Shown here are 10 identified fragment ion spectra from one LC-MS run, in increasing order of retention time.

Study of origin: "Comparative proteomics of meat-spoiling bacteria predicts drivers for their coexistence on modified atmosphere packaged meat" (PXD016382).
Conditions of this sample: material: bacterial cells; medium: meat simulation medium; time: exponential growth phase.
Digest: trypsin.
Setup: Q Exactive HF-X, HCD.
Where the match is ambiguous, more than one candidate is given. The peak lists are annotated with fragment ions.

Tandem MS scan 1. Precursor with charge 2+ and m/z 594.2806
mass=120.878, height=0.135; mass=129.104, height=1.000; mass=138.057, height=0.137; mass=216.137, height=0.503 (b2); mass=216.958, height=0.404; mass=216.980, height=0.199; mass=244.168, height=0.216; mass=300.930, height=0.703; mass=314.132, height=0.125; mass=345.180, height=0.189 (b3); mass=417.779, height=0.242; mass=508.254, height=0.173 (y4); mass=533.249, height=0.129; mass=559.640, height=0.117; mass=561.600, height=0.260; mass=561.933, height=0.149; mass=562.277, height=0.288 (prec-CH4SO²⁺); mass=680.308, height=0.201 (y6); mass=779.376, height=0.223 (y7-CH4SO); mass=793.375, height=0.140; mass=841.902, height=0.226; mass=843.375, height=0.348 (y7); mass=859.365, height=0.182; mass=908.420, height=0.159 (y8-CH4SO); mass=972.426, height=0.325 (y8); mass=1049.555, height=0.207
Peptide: SKEYGDM[+15.9949]SVR (0.90)
Elemental formula: C48H78N14O19S | Cleavages seen: 4 of 9 | Protein match: Cell shape-determining protein MreB (mreB, A0AAW9JX55)

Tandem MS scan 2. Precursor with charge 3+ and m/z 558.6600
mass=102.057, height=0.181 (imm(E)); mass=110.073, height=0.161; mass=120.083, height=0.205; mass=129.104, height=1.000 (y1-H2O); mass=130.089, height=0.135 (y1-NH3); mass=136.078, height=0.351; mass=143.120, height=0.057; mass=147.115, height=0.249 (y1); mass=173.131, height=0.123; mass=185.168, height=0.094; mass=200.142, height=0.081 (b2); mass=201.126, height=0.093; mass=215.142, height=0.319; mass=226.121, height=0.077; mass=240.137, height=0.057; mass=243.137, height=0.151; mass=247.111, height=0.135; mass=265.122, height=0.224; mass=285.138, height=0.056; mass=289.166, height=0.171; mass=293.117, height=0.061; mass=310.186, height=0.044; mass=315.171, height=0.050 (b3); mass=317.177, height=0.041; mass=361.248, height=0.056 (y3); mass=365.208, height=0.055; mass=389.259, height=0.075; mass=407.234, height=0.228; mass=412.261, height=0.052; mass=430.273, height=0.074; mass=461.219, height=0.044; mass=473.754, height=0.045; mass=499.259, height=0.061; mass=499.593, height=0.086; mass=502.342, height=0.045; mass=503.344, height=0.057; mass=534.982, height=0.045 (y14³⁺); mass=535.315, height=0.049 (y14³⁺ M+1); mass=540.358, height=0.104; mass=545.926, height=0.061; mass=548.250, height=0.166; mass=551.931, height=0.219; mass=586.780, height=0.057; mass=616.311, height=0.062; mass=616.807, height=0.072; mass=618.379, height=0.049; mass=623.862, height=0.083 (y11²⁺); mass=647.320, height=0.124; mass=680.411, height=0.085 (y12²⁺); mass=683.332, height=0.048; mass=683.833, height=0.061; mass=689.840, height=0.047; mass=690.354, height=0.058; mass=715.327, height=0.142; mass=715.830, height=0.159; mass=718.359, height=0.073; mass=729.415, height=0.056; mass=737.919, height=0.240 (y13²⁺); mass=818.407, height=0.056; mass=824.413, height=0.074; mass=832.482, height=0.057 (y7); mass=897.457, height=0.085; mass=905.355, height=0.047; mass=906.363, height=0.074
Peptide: AKDLGTQKEQTITIK (0.90)
Elemental formula: C72H128N20O25 | Cleavages seen: 7 of 14 | Protein match: Chaperone protein DnaK (dnaK, A0AAW9JWT8)
Looks chimeric with: IEPC[+57.0215]HGM[+15.9949]IAVSGDNR, 3+, precursor 557.93. Ions: 243.137 b2, 289.166 y2, 461.219 y4, 548.250 y5, 647.320 y6, 718.359 y7

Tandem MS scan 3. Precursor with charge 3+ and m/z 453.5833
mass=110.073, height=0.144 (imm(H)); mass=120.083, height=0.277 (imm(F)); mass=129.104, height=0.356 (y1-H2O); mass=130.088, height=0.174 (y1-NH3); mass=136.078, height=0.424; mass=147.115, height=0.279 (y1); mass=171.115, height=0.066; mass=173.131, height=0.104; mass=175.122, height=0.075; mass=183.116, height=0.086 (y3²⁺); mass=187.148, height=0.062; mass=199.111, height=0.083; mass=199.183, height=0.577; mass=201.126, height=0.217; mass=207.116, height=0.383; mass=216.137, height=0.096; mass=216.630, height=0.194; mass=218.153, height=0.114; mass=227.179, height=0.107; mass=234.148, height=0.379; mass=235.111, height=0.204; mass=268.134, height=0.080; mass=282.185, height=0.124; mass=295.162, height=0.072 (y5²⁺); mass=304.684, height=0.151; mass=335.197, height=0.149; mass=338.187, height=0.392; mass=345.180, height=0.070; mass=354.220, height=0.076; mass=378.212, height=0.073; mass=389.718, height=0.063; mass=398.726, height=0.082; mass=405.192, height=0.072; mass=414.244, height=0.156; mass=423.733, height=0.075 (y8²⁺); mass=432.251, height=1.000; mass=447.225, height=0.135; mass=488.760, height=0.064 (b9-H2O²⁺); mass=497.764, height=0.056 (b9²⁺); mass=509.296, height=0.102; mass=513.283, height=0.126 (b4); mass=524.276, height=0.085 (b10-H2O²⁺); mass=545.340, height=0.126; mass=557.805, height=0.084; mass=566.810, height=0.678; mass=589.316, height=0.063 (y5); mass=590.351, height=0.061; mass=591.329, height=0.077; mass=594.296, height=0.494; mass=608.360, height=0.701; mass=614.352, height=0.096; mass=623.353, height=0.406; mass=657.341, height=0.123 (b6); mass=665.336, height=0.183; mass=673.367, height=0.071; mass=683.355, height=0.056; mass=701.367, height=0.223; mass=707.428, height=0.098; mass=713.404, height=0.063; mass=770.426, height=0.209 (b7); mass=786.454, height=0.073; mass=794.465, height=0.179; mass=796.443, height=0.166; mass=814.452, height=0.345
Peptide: RLQDSGLHSAFK (0.90)
Elemental formula: C59H95N19O18 | Cleavages seen: 5 of 11 | Protein match: YjjG family noncanonical pyrimidine nucleotidase (RAK27_01575, A0AAW9JPT9)
Looks chimeric with: LIDRNTTIPTSK, 3+, precursor 453.60. Ions: 227.179 b2, 234.148 y2, 335.197 y3, 432.251 y4, 545.340 y5, 713.404 b6, 814.452 b7

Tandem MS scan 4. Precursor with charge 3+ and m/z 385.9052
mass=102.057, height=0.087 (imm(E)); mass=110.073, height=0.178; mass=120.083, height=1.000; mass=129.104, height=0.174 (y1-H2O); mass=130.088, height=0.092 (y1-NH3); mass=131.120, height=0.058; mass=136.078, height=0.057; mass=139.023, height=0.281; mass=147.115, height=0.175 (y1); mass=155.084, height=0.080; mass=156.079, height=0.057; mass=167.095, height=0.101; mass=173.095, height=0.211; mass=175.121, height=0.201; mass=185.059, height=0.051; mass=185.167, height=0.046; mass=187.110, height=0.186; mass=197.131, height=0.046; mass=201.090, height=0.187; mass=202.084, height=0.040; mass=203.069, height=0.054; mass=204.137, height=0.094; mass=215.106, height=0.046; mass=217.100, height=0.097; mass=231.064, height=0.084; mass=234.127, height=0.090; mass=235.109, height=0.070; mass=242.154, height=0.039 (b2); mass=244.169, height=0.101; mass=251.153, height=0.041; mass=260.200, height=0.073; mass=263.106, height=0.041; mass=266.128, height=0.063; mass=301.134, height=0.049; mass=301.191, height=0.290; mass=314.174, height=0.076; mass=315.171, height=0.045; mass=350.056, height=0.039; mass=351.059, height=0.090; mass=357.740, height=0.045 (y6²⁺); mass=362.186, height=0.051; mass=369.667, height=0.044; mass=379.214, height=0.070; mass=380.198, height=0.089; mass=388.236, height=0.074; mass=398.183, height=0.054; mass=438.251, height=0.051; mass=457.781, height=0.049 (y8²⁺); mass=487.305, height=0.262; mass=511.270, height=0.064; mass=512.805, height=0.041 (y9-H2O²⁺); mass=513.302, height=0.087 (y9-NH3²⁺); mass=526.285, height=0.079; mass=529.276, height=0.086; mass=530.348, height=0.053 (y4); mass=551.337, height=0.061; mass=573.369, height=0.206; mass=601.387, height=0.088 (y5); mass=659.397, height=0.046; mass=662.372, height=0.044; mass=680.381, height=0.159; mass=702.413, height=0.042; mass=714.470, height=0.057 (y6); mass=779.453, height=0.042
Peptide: LQAELANIRK (0.90)
Elemental formula: C50H90N16O15 | Cleavages seen: 5 of 9 | Protein match: Protein GrpE (grpE, A0AAW9JZN9)

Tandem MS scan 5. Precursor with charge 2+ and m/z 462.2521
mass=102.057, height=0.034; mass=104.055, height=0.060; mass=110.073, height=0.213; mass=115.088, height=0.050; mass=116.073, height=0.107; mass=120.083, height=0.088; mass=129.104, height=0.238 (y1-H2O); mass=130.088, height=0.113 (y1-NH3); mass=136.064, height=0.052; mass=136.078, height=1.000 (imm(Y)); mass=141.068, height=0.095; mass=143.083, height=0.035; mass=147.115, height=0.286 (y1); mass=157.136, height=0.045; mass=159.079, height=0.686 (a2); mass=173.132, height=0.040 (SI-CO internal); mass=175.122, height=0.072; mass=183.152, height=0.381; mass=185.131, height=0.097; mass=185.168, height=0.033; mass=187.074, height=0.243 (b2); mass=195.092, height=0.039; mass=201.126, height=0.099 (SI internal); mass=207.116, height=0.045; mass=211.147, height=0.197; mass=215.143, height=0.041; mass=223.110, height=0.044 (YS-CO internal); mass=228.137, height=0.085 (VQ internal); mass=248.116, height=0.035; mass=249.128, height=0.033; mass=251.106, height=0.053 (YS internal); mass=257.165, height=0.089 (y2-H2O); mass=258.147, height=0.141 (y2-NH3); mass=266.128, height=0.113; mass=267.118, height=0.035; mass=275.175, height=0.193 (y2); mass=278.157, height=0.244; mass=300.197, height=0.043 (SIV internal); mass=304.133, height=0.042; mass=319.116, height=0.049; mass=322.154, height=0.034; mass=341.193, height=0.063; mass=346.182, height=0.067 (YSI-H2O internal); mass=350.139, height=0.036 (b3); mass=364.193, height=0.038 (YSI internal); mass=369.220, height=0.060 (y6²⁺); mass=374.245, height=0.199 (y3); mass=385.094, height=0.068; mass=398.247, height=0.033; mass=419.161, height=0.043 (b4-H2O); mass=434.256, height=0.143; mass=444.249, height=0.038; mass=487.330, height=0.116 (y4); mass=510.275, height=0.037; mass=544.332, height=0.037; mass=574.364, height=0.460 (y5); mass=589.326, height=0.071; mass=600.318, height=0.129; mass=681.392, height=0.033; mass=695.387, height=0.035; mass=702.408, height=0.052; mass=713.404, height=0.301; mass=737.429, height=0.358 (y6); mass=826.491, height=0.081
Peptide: DAYSIVQK (0.99)
Elemental formula: C41H66N10O14 | Cleavages seen: 6 of 7 | Protein match: Transcriptional regulator CtsR (RAK27_12120, A0AAW9JRM4)

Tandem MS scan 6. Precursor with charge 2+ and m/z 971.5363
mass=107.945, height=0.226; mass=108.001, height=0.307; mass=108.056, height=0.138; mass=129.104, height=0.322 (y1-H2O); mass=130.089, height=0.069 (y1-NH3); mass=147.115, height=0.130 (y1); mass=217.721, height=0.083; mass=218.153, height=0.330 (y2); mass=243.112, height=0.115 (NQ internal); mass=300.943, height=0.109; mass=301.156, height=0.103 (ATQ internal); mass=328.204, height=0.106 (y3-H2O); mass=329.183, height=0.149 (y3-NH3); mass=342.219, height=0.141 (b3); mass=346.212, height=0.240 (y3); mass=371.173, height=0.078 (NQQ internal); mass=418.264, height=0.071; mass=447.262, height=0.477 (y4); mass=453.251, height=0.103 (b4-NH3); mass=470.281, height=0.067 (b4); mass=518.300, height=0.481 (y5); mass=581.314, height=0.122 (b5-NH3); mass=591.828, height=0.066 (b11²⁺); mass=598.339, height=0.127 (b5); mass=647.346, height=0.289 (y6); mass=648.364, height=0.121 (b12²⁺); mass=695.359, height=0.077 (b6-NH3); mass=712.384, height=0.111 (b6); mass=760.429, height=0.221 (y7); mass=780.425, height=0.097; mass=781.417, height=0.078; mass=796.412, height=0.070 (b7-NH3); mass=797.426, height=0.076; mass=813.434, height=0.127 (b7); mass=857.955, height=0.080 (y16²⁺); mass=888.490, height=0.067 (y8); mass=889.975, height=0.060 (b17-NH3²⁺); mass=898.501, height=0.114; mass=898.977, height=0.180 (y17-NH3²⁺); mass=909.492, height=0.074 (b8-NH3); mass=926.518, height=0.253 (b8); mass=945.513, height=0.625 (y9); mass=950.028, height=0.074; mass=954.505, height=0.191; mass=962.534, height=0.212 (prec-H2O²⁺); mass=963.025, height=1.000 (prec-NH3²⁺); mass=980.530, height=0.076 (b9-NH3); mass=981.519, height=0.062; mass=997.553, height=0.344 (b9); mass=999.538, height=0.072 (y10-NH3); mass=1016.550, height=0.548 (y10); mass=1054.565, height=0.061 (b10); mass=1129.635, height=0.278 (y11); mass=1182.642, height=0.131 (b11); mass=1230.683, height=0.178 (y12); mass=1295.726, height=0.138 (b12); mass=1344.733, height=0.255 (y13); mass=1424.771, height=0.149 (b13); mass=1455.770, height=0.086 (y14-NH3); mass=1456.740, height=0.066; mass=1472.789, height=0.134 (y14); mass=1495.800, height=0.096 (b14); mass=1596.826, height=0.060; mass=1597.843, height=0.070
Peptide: KVNQQNTLAGQLEATQAK (0.99)
Elemental formula: C81H140N26O29 | Cleavages seen: 16 of 17 | Protein match: NlpC/P60 family protein (RAK27_06755, A0AAW9JUT5)

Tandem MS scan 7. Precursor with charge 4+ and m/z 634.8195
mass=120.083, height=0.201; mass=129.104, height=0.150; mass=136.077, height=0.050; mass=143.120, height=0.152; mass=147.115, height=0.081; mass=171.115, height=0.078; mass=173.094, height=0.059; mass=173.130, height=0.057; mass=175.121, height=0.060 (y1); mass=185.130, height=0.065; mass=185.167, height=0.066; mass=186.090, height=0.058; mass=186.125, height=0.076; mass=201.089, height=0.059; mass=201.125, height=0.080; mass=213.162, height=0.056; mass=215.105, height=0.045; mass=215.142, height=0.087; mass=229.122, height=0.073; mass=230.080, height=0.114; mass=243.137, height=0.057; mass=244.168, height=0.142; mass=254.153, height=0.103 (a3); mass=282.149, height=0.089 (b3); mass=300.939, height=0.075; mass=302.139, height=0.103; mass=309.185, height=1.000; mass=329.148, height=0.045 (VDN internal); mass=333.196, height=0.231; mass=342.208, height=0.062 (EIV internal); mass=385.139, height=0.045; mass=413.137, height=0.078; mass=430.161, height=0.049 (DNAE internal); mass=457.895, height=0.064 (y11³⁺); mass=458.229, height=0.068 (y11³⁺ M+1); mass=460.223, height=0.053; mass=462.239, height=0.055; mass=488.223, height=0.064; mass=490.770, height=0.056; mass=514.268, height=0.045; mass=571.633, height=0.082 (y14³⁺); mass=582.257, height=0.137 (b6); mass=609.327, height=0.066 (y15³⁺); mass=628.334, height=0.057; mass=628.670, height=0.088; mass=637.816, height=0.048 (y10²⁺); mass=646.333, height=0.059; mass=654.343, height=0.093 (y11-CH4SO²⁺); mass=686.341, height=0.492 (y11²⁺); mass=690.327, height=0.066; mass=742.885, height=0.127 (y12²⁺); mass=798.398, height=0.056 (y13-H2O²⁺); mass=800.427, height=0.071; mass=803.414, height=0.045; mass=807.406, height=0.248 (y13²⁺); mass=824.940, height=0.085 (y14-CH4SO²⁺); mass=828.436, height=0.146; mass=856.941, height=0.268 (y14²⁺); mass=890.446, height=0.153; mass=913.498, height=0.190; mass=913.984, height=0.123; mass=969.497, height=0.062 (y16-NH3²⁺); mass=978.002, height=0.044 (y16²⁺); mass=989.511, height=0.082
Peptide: [-17.0265]-QAVDNAEIVELPHVM[+15.9949]VHDEVHR (0.90)
Elemental formula: C109H170N32O36S | Cleavages seen: 9 of 21

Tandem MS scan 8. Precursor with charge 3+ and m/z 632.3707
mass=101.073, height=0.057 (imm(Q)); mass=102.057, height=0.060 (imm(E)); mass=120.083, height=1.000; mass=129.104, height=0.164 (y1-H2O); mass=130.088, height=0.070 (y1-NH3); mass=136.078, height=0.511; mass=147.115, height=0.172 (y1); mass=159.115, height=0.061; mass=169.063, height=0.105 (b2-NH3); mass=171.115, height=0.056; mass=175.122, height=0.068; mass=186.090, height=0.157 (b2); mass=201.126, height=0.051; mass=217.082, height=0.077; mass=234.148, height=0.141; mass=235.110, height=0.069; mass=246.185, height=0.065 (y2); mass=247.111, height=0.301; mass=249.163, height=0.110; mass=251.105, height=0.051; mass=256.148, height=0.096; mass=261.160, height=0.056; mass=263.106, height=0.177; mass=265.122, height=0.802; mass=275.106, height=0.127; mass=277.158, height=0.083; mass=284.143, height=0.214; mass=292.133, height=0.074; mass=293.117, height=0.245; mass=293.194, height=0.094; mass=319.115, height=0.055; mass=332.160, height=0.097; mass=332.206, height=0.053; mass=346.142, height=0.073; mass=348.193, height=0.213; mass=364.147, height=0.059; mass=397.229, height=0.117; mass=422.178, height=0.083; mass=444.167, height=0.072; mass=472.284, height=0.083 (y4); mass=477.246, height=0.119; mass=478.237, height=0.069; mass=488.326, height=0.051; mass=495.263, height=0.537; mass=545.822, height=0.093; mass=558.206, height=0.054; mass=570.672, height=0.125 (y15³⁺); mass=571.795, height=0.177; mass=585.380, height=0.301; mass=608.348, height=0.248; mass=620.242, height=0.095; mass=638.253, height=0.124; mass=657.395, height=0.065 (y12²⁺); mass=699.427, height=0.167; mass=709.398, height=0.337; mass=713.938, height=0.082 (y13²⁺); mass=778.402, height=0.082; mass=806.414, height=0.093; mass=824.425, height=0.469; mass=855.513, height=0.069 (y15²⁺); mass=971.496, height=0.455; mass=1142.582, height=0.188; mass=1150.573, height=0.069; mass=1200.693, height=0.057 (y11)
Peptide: GQPWIITAEVTVKPEVK (0.90)
Elemental formula: C88H143N21O25 | Cleavages seen: 7 of 16 | Protein match: Trigger factor (tig, A0AAW9JRS1)

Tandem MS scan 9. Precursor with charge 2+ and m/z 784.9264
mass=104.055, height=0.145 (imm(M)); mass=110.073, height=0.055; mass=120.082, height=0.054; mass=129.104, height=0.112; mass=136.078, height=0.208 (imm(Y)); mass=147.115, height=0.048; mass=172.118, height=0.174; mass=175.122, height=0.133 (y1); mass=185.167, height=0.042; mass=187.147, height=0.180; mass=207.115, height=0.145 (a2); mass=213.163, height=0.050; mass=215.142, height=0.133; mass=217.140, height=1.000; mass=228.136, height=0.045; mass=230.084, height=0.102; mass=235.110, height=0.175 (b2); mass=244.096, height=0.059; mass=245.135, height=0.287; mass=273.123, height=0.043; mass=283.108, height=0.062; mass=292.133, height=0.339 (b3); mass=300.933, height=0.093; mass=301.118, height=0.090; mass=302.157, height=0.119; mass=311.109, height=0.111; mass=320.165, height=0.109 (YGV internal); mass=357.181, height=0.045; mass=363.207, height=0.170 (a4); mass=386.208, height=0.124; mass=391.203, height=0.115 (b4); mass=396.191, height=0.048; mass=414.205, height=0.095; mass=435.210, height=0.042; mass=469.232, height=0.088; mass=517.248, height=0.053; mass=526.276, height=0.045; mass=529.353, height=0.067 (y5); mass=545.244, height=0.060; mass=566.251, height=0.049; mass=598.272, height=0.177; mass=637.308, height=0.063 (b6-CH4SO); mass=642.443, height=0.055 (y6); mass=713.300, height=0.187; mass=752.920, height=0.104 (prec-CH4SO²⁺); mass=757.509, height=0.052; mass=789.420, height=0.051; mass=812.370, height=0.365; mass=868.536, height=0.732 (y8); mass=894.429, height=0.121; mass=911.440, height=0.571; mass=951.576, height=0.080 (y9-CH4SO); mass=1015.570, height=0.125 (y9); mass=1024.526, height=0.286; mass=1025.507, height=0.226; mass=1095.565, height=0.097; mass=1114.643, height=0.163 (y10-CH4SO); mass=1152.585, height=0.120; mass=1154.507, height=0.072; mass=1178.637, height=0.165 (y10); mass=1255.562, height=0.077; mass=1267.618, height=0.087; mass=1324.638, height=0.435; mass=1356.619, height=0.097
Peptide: AYGVYM[+15.9949]PELGLLAR (0.90)
Elemental formula: C72H113N17O20S | Cleavages seen: 8 of 13 | Protein match: Thiol peroxidase (tpx, A0AAW9K8T2)
Looks chimeric with: TLTTEMSQLMMER, 2+, precursor 785.88. Ions: 215.142 b2, 435.210 y3, 566.251 y4, 894.429 y7, 1154.507 y9, 1255.562 y10, 1356.619 y11

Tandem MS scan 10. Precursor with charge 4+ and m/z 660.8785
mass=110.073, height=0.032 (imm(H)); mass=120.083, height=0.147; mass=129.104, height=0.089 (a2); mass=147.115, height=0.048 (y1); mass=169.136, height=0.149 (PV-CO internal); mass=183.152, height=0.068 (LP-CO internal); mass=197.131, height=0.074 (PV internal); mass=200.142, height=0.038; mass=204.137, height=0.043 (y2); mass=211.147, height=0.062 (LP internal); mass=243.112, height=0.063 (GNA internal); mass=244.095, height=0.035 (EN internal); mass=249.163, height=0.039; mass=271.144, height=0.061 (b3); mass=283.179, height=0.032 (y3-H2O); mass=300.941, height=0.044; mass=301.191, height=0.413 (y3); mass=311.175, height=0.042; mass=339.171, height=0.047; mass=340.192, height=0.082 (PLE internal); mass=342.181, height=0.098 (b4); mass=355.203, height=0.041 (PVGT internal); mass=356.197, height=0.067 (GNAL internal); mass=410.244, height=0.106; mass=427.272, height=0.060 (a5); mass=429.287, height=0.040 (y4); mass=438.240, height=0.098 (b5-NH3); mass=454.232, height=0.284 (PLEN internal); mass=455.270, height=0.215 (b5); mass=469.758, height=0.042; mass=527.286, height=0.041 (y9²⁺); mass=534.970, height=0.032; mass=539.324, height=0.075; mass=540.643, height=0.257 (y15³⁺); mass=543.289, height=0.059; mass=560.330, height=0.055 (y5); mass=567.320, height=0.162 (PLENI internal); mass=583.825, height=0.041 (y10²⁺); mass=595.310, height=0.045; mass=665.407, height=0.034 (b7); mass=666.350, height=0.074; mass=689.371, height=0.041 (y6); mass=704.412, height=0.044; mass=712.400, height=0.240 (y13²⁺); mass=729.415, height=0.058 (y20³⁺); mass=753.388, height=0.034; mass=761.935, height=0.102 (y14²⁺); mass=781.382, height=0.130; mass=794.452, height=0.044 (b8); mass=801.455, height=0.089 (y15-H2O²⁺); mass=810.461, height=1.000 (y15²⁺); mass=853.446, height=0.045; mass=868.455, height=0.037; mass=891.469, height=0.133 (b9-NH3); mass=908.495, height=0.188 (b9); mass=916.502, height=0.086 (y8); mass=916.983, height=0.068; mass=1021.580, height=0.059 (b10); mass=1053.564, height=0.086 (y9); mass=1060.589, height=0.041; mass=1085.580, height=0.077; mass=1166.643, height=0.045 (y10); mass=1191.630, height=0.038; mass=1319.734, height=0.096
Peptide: VGNALPLENIPVGTVIHNIEMKPGK (0.99)
Elemental formula: C118H198N32O34S | Cleavages seen: 18 of 24 | Protein match: Large ribosomal subunit protein uL2 (rplB, A0AAW9JSH4)